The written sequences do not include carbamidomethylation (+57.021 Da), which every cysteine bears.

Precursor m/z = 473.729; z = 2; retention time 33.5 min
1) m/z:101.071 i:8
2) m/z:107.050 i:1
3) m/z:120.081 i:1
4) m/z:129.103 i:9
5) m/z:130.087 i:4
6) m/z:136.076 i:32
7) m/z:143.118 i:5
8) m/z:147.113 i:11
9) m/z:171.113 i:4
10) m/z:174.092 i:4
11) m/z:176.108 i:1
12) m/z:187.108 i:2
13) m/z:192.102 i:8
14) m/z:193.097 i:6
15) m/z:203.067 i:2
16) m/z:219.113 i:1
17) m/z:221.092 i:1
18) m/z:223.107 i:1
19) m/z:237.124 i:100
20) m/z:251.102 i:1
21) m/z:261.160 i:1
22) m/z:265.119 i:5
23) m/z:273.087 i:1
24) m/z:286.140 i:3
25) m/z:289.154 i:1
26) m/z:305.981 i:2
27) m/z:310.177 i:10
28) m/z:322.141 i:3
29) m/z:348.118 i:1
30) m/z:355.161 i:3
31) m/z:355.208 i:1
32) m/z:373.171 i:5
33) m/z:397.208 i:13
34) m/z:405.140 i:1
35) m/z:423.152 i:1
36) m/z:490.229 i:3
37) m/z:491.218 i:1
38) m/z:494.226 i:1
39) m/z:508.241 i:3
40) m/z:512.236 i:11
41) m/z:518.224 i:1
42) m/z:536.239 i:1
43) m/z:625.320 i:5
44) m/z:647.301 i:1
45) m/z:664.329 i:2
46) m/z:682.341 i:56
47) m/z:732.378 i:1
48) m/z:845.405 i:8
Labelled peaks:
y1-18 129.10
y1-17 130.09
imm Y 136.08
GI-28 internal 143.12
y1 147.11
GI internal 171.11
YG-28 internal 193.10
DS internal 203.07
YG internal 221.09
SY-28 internal 223.11
a2 237.12
SY internal 251.10
b2 265.12
GID internal 286.14
y2 310.18
b3 322.14
GIDS internal 373.17
y3 397.21
y4-18 494.23
y4 512.24
y5 625.32
y6-18 664.33
y6 682.34
y7 845.41
Sequence: TYGIDSYK
Reliability: 0.99
Theoretical neutral mass: 945.4444 Da
Share of listed intensity explained: 85%
Bond coverage: 7 of 7
Species: Clostridioides difficile

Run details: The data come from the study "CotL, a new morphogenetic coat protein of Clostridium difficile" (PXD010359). Organism: Clostridioides difficile 630. Sample details: strain: 630; material: spores; extract: total spore proteins, urea 8 M. Digestion of the proteins employed trypsin. MS/MS on Q Exactive HF, fragmentation by HCD.